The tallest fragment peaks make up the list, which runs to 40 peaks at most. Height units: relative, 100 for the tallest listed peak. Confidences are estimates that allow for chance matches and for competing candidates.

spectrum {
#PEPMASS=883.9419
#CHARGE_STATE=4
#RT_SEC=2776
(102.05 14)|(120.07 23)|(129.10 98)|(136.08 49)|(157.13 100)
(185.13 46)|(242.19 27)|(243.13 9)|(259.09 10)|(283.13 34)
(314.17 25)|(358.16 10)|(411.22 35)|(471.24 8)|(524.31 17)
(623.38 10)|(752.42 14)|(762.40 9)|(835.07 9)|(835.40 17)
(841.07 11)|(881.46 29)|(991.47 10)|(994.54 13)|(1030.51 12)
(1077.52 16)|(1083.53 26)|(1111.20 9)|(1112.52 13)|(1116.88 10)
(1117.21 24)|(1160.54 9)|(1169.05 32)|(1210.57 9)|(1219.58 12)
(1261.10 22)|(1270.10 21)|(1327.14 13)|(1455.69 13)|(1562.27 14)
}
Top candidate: AIEMGMSTLREDGLRNIYDGNTTIEEVLKYT
Certainty: probable, 90%
Close rivals: none found
Theoretical neutral mass: 3531.7225 Da; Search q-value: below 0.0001; Measured neutral mass: 3531.738 Da
Matched peaks:
a2+ 157.13
Y immonium 136.08
b2+ 185.13
y3+ 411.22
y2+ 283.13
b21++ 1169.05
y7+ 881.46
internal LK 242.19
b19++ 1083.53
b3+ 314.17
y29+++ iso1 1117.21
y1+ 120.07
b23-H2O++ 1261.10
b23++ 1270.10
y4+ 524.31
y1-H2O+ 102.05
y6+ 752.42
b26++ 1455.69
y8+ 994.54
b11+ 1219.58
internal EE 259.09
y29+++ 1116.88
internal EEV 358.16
y5+ 623.38
internal IE 243.13
b21-NH3++ 1160.54
b22-H2O++ 1210.57
internal IEEV 471.24

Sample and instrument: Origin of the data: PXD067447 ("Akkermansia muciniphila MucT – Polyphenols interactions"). The origin of the sample is Akkermansia muciniphila ATCC BAA-835. Sample details: strain: MucT (ATCC BAA-835); material: cells; medium: basal medium; treatment: vehicle control; time: 12 h. The sample was digested using trypsin. Instrument used: Orbitrap Exploris 480. Fragmentation used: HCD.